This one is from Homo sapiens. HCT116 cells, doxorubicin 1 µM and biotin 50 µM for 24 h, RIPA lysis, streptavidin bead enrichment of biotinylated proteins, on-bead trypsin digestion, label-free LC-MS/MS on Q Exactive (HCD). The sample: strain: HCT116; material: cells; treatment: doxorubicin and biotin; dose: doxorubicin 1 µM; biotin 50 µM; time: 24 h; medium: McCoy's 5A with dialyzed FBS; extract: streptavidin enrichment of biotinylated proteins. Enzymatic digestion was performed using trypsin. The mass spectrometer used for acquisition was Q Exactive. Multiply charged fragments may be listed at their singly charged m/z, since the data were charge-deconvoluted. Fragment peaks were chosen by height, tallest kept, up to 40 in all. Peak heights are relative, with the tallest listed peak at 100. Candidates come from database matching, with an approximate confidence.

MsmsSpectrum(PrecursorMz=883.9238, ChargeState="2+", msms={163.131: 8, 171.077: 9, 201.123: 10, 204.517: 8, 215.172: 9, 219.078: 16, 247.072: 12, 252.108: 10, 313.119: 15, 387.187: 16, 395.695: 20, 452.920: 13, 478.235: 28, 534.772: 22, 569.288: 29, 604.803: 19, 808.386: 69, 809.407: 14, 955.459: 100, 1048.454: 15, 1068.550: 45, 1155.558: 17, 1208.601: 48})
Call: HNQVESIFLSAIDMY
Estimated confidence: 0.90
Modifications: none | Theoretical neutral mass: 1765.8345 Da | Intensity explained: 86% | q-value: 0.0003 | Measured neutral mass: 1765.833 Da | Stretches of unproven order: H1-N2, Q3-I7, A11-D13, M14-Y15
Marked peaks: 313.12 y2, 252.11 b2, 808.39 b7, 955.46 b8, 478.24 b8++, 1068.55 b9, 534.77 b9++, 1155.56 b10, 395.70 b7-H2O++, 569.29 b10-H2O++, 1208.60 b11-H2O, 604.80 b11-H2O++, 201.12 internal SI, 219.08 internal DM-CO, 247.07 internal DM, 387.19 internal SAID